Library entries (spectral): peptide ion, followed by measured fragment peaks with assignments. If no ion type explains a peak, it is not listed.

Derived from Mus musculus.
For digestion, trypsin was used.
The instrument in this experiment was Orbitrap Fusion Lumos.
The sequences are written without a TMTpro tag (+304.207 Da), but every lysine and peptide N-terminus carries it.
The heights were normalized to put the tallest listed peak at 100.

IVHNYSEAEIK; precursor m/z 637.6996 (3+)
1147.607, 12 b7
1129.598, 9 b7-H2O
1018.565, 16 b6
1000.556, 16 b6-H2O
980.559, 18 y6
931.534, 26 b5
903.538, 16 a5
893.528, 12 y5
768.470, 100 b4
764.485, 27 y4
693.447, 23 y3
654.427, 87 b3
564.405, 41 y2
517.368, 90 b2
451.321, 80 y1
418.299, 47 b1
390.305, 11 a1
252.109, 9 int(HN)
136.075, 8 Y immonium
110.071, 70 H immonium
Confidence: almost certain

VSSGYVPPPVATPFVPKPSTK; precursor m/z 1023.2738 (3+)
1608.993, 13 y9
1556.870, 6 b13
1364.876, 6 y7
1265.806, 61 y6
897.500, 100 b6
873.554, 5 int(PFVPK)
869.505, 16 a6
798.431, 74 b5
736.452, 53 y4
635.368, 21 b4
563.319, 15 int(PPPVAT)
530.362, 14 int(PK)
491.315, 6 b2
466.266, 8 int(PPVAT)
462.271, 14 int(PPPVA)
451.319, 11 y1
404.282, 22 b1
391.233, 13 int(VPPP)
376.287, 8 a1
305.214, 10 cleaved tag
294.181, 6 int(VPP)
245.128, 10 int(PF)
136.075, 6 Y immonium
Confidence: almost certain